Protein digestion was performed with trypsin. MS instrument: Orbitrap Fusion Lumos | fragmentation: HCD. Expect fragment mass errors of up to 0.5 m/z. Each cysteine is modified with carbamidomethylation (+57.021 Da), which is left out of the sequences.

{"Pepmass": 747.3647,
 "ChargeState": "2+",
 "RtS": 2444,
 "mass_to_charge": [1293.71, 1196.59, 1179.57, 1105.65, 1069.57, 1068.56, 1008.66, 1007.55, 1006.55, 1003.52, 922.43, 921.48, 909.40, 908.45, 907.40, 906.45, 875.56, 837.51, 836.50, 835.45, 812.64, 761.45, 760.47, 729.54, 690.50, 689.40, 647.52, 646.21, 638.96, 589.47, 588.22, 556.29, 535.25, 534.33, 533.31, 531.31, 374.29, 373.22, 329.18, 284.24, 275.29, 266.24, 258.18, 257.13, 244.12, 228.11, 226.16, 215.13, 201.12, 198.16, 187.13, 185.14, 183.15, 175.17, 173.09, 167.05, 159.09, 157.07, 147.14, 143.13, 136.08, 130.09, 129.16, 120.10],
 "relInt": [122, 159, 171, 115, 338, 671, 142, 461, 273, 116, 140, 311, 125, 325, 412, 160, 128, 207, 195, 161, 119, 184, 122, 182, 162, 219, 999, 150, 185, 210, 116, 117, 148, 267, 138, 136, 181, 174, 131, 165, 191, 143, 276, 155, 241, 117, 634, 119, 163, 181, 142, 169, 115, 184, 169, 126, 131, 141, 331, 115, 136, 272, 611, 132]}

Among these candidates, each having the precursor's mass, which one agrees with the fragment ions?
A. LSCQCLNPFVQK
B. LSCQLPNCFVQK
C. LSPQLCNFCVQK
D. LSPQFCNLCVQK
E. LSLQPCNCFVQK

Option D, LSPQFCNLCVQK. Counting the matched b and y ions gives 7 for A, 7 for B, 10 for C, 12 for D and 7 for E.

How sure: very strong
Peaks accounted for: y(1) (147.14), y(2) (275.29), y(3) (374.29), y(4) (534.33), y(6) (761.45), y(7) (921.48), y(8) (1068.56), y(9) (1196.59), y(10) (1293.71), b(2) (201.12), y(1)-H2O (129.16), y(2)-H2O (257.13), y(2)-NH3 (258.18), y(9)-NH3 (1179.57), b(2)-H2O (183.15), b(5)-NH3 (556.29), a(2) (173.09), y(5) or y(10)^2+ (647.52), imm. F (120.10), y(7) M+1 (922.43), y(8) M+1 (1069.57)